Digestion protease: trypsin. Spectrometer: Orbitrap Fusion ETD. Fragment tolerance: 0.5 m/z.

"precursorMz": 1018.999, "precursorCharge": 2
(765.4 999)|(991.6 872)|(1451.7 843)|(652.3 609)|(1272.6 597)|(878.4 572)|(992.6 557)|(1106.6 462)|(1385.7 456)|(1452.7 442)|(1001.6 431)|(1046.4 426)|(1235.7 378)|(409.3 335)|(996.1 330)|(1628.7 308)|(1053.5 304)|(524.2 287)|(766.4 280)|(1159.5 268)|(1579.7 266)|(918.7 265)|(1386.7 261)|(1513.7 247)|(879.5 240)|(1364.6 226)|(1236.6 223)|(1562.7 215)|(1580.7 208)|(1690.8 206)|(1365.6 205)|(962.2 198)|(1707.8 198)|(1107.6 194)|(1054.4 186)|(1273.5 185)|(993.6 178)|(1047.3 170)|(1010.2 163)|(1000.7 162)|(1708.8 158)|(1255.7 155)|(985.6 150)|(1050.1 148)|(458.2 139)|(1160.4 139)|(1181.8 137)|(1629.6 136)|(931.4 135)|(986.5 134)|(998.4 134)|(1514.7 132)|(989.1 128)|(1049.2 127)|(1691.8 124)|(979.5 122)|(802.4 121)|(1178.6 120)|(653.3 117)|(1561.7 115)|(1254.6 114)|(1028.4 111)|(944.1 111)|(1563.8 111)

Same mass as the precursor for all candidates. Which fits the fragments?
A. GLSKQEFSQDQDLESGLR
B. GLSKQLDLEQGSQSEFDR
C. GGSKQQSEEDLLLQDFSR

(C)
Matched ions (b and y): 1 for A, 2 for B and 23 for C.

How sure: 99%
Peaks accounted for: 409.3 is y3, 524.2 is y4, 652.3 is y5, 765.4 is y6, 878.4 is y7, 991.6 is y8, 1106.6 is y9, 1235.7 is y10, 1364.6 is y11, 1451.7 is y12, 1579.7 is y13, 1707.8 is y14, 918.7 is y15^2, 962.2 is y16^2, 458.2 is b5, 802.4 is b8, 931.4 is b9, 1046.4 is b10, 1159.5 is b11, 1272.6 is b12, 1385.7 is b13, 1513.7 is b14, 1628.7 is b15, 1561.7 is y13-H2O, 1562.7 is y13-NH3, 1690.8 is y14-NH3, 1028.4 is b10-H2O, 1254.6 is b12-H2O, 1010.2 is p-H2O^2, 653.3 is y5 isotope, 766.4 is y6 isotope, 879.5 is y7 isotope, 992.6 is y8 isotope, 1047.3 is b10 isotope, 1107.6 is y9 isotope, 1160.4 is b11 isotope, 1236.6 is y10 isotope, 1273.5 is b12 isotope, 1365.6 is y11 isotope, 1386.7 is b13 isotope, 1452.7 is y12 isotope, 1514.7 is b14 isotope, 1563.8 is y13-NH3 isotope, 1580.7 is y13 isotope, 1629.6 is b15 isotope, 1691.8 is y14-NH3 isotope, 1708.8 is y14 isotope